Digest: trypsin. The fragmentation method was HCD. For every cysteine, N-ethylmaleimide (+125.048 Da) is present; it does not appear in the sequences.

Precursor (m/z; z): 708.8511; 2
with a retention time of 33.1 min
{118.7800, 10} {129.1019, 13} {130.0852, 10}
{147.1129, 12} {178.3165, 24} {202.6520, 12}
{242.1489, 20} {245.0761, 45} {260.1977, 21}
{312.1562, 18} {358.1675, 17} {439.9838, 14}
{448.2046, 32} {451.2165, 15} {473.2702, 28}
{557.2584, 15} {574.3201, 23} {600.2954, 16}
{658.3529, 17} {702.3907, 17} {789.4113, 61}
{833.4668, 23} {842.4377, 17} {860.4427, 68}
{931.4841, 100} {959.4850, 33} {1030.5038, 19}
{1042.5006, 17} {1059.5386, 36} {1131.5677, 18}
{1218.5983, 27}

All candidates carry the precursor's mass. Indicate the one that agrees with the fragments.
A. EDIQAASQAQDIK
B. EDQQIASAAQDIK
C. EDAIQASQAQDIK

Answer: A, EDIQAASQAQDIK.

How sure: 99%
Ion assignments:
- y9, 931.4841
- y8, 860.4427
- y7, 789.4113
- b2, 245.0761
- y10, 1059.5386
- y5, 574.3201
- y2, 260.1977
- int IQ, 242.1489
- b10, 1042.5006
- y6, 702.3907
- y8-18, 842.4377
- b3, 358.1675
- b5, 557.2584
- y1-18, 129.1019
- y1, 147.1129
- y1-17, 130.0852